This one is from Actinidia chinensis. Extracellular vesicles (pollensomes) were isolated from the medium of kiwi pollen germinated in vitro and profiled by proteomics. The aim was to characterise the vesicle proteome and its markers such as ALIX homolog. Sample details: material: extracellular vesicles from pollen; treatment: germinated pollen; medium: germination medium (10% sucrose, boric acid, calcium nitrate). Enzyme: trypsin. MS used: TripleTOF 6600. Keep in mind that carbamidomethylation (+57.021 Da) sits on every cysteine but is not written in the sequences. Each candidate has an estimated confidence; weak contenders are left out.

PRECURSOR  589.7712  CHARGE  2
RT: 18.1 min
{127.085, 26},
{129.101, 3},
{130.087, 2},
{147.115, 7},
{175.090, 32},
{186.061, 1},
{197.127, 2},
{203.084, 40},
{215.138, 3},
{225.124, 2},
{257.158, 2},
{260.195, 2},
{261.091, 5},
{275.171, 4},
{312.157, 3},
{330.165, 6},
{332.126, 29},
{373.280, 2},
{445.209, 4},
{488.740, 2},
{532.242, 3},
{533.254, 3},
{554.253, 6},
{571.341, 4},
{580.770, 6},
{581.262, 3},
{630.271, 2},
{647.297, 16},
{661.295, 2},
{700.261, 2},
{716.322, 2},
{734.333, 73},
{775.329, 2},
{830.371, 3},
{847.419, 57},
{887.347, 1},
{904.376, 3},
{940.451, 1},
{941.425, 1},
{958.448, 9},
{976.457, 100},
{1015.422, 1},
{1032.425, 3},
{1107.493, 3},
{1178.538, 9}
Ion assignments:
147.12,y1 +K
275.17,y2 +Q
533.25,y4 +EE
647.30,y5 +N
734.33,y6 +S
847.42,y7 +L
976.46,y8 +E
488.74,y8²⁺
1107.49,y9 +M
554.25,y9²⁺
203.08,b2 +AM
332.13,b3 +E
445.21,b4 +L
532.24,b5 +S
775.33,b7 +NE
904.38,b8 +E
1032.43,b9 +Q
129.10,y1-H2O
130.09,y1-NH3
257.16,y2-H2O
630.27,y5-NH3
716.32,y6-H2O
958.45,y8-H2O
887.35,b8-NH3
1015.42,b9-NH3
175.09,a2
580.77,p-H2O²⁺
581.26,p-NH3²⁺
1178.54,p
261.09,internal ME
312.16,internal ELS-H2O
330.17,internal ELS
Best candidate: AMELSNEEQK
Assignment confidence: 0.99
Not ruled out: -
Modified residues: none
Formula: C47H79N13O20S
Intensity explained: 90%
Bonds covered: 9 of 9